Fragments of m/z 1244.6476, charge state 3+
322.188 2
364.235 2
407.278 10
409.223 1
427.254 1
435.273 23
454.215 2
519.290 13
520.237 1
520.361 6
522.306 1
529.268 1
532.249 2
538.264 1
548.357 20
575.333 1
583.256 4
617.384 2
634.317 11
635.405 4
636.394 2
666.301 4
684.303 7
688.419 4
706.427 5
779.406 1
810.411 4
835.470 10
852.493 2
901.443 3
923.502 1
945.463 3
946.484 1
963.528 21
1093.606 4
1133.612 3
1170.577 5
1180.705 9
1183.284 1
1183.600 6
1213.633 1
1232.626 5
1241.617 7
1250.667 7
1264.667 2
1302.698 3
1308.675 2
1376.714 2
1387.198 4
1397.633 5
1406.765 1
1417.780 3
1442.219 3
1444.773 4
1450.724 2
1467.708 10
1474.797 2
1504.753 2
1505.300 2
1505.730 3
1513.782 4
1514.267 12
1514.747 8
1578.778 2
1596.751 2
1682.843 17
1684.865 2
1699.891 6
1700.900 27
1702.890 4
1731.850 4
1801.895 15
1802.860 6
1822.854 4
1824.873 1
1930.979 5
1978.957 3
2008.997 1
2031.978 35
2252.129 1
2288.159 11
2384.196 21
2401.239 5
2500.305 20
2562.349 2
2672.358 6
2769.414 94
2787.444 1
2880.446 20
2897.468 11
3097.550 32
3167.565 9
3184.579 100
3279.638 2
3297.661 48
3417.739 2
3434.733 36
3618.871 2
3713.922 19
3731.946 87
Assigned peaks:
519.290 → y5
634.317 → y6
945.463 → y9
1170.577 → y11
1241.617 → y12
1467.708 → y14
1596.751 → y15
1822.854 → y17
1978.957 → y18
2288.159 → y21
2401.239 → y22
2500.305 → y23
1250.667 → y23++
2672.358 → y25
2769.414 → y26
2897.468 → y27
3097.550 → y29
3184.579 → y30
3297.661 → y31
3434.733 → y32
3618.871 → y34
435.273 → b4
548.357 → b5
706.427 → b7
835.470 → b8
963.528 → b9
1232.626 → b12
1444.773 → b14
2562.349 → b24
2384.196 → y22-NH3
2880.446 → y27-NH3
1504.753 → y28-H2O++
3167.565 → y30-NH3
3279.638 → y31-H2O
617.384 → b6-H2O
688.419 → b7-H2O
407.278 → a4
520.361 → a5
3731.946 → parent
322.188 → int(ALH)
364.235 → int(LHL)
409.223 → int(HLSA)
Shortlist:
#1 IALHLSAEQPGDVLPLVRPEEPEAPQPVDDSLSGR - 99%
Modifications: none | Elemental formula: C163H263N45O55 | Calculated monoisotopic mass: 3730.9166 Da | Precursor mass error: +1.2 ppm | Matched intensity: 71% | Protein: histidine kinase (barA1, A0ABY3YRU7) | Protein's organism: Streptomyces rimosus | Residues whose order the peaks leave open: A2-L3, G11-D12, P15-V17, P19-E20, P22-E23, P25-Q26, P27-D29, S31-R35

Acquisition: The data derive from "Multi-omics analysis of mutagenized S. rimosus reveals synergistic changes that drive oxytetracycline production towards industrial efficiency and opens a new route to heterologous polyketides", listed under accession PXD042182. This one is from Streptomyces rimosus subsp. rimosus. Sample conditions: material: cells. Enzymatic digestion was performed using trypsin. Acquisition instrument: Q Exactive HF. Multiply charged fragments may be listed at their singly charged m/z, since the data were charge-deconvoluted.